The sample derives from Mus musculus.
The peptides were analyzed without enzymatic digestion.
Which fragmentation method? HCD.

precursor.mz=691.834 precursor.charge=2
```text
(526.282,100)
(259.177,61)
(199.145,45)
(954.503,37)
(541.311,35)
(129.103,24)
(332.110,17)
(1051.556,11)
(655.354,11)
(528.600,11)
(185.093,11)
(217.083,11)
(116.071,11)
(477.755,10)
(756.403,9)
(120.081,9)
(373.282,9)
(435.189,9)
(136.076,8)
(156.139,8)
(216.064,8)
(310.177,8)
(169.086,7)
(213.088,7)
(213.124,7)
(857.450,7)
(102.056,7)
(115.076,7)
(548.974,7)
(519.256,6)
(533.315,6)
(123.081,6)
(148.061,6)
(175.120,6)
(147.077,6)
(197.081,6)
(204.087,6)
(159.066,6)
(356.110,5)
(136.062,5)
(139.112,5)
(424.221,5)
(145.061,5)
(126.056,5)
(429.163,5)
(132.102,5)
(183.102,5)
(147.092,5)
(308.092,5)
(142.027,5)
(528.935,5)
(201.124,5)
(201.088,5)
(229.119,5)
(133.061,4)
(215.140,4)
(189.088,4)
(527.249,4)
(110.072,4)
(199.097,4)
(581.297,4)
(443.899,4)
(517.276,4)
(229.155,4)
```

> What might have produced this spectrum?
* TDDPPTTNPPTAR - 99%

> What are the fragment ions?
175.120 y1, 189.088 a2, 217.083 b2, 332.110 b3, 429.163 b4, 477.755 y9++, 517.276 y10-H2O++, 526.282 y10++, 541.311 y5, 655.354 y6, 756.403 y7, 857.450 y8, 954.503 y9, 1051.556 y10

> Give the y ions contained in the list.
y1, y5, y6, y7, y8, y9 and y10.

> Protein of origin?
NADH dehydrogenase [ubiquinone] 1 alpha subcomplex subunit 12 (Ndufa12, Q7TMF3), residues 94 to 106.